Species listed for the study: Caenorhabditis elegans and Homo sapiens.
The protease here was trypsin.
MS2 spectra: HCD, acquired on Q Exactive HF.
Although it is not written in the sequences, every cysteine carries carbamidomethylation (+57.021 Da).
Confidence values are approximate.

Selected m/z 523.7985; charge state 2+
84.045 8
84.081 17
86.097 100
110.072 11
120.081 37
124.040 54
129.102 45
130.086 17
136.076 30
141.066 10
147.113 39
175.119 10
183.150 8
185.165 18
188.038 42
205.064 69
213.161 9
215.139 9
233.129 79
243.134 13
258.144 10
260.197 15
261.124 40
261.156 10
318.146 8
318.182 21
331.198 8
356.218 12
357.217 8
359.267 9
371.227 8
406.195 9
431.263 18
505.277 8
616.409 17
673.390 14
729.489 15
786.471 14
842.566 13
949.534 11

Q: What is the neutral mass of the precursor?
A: Result 1045.582 Da; calc: (m/z − 1.00728) × 2.

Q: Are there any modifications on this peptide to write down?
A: Nope.

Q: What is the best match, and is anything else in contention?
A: PYIELLGNK
Posterior probability: 99%

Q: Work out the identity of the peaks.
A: 147.113 [y1]; 261.156 [y2]; 318.182 [y3]; 431.263 [y4]; 673.390 [y6]; 786.471 [y7]; 949.534 [y8]; 261.124 [b2]; 129.102 [y1-H2O]; 130.086 [y1-NH3]; 233.129 [a2]; 215.139 [internal-IE-CO]; 243.134 [internal-IE]; 356.218 [internal-IEL]; 406.195 [internal-YIE]; 84.045 [imm E-H2O]; 84.081 [imm K-NH3]; 86.097 [imm L/I]; 136.076 [imm Y]

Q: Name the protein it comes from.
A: Ribosomal RNA processing protein 1 homolog (rrp-1, Q18674, Caenorhabditis elegans), residues 191 to 199.